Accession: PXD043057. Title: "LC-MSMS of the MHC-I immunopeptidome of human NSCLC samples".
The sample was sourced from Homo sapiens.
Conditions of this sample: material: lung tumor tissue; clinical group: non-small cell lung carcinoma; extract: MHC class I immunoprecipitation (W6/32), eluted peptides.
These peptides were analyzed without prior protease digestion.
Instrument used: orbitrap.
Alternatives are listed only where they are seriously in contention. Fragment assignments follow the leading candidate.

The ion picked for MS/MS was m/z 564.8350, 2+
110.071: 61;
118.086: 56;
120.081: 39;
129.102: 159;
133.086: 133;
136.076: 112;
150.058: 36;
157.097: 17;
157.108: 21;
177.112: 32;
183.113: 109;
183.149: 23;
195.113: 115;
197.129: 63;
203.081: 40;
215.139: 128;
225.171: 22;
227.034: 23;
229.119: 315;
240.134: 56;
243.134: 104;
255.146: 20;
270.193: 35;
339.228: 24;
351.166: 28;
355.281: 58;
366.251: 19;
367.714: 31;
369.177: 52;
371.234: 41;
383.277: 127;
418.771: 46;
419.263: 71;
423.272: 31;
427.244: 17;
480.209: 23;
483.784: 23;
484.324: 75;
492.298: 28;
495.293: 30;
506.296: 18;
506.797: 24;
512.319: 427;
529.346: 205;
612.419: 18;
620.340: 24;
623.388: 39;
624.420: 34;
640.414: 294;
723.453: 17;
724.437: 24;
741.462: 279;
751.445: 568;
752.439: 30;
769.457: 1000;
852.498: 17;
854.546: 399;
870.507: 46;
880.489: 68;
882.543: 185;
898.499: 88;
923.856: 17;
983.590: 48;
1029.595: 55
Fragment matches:
| m/z | ion |
|---|---|
| 118.09 | y1 +V |
| 270.19 | b2 +RI |
| 383.28 | b3 +I |
| 512.32 | b4 +E |
| 640.41 | b5 +K |
| 769.46 | b6 +E |
| 882.54 | b7 +I |
| 506.30 | b8 2+ +E |
| 229.12 | y2-H2O |
| 366.25 | b3-NH3 |
| 495.29 | b4-NH3 |
| 623.39 | b5-NH3 |
| 751.45 | b6-H2O |
| 355.28 | a3 |
| 484.32 | a4 |
| 612.42 | a5 |
| 741.46 | a6 |
| 854.55 | a7 |
| 215.14 | internal-IE-CO |
| 243.13 | internal-IE |
Proposed peptide: RIIEKEIEV - 0.99
Mods: none
Elemental formula: C50H89N13O16
Precursor error: +0.4 ppm
Share of listed intensity explained: 66%
Protein match: Sterol 26-hydroxylase, mitochondrial (CYP27A1, Q02318)
Location: 405-413
Residues whose order the peaks leave open: R1-I2